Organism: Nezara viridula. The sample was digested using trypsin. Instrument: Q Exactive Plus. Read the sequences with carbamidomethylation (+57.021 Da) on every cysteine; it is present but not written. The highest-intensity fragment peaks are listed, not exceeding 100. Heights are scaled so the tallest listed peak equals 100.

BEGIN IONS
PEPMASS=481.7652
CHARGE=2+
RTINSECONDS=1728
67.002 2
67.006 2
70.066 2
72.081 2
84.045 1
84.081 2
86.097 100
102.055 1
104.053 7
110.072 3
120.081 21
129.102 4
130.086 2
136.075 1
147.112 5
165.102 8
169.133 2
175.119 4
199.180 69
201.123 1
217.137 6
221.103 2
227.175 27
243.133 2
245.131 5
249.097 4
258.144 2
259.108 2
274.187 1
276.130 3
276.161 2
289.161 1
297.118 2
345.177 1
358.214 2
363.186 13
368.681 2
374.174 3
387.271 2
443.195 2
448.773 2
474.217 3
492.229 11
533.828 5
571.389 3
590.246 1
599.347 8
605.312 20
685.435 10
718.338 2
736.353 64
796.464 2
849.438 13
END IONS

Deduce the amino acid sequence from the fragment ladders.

Taking the precursor at m/z 481.7652 with its charge of 2+, we get a neutral mass of 961.516 Da.

Here is the y series, read from the C-terminus and starting from water plus a proton (19.018):
y1 147.112: +128.094 = K
y3 363.186: +216.074 = a mass that would fit D + T, or E + S
y4 492.229: +129.043 = E
y5 605.312: +113.083 = L/I
y6 736.353: +131.041 = M
y7 849.438: +113.085 = L/I
Intact peptide (MH+) less the final y ion: 113.09 = L/I

b series, reading in from the N-terminus, initial value a proton (1.007):
b2 227.175: +226.168 = maybe L/I + L/I
b3 358.214: +131.039 = M

Combined: LLMLE<216.074>K. These steps give only the mass of each gap. Read L as L or I.

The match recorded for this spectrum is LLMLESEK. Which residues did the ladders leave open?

216.074 = SE (calculated 216.075)
The whole peptide comes to 961.515 Da, against 961.516 measured.

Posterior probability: 0.99
Explained peaks: 147.112 is y1; 363.186 is y3; 492.229 is y4; 605.312 is y5; 736.353 is y6; 368.681 is y6^2+; 849.438 is y7; 227.175 is b2; 358.214 is b3; 129.102 is y1-H2O; 130.086 is y1-NH3; 258.144 is y2-H2O; 345.177 is y3-H2O; 474.217 is y4-H2O; 718.338 is y6-H2O; 199.180 is a2; 217.137 is int LM-CO; 243.133 is int LE; 245.131 is int LM; 374.174 is int MLE; 84.045 is imm(E-H2O); 84.081 is imm(K-NH3); 86.097 is imm(L/I); 102.055 is imm(E); 104.053 is imm(M)